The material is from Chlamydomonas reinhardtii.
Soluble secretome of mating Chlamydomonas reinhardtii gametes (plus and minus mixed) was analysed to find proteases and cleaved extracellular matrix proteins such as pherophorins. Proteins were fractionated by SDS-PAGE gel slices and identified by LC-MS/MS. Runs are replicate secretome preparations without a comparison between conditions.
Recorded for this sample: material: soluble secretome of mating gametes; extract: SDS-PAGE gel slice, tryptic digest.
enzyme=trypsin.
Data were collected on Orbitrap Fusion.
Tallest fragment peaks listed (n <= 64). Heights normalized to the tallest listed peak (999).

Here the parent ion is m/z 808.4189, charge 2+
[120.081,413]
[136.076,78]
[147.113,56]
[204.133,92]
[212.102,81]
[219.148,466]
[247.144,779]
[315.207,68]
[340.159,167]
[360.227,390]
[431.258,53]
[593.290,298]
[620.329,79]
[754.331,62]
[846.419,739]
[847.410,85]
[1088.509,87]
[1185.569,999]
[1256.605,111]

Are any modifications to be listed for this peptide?
No, none to report.

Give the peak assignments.
y1+ +K = 147.11, y2+ +G = 204.13, y6+ = 620.33, y8+ +PE = 846.42, y10+ +NQ = 1088.51, y11+ +P = 1185.57, y11++ = 593.29, y12+ +A = 1256.61, b2+ +FV = 247.14, b3+ +L = 360.23, b4+ +A = 431.26, a2+ = 219.15, PN internal = 212.10, PNQ internal = 340.16, F immonium = 120.08

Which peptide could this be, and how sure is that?
FVLAPNQPESSELGK (0.99)

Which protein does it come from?
Uncharacterized protein (CHLRE_17g714300v5, A0A2K3CPU9), residues 477 to 491.

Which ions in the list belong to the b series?
b2, b3 and b4.

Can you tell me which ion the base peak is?
m/z 1185.569, ion y11+, the last 11 residues (PNQPESSELGK), charge 1+.

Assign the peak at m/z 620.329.
At m/z 620.329 the ion is y6+, which denotes the last 6 residues (SSELGK), charge 1+.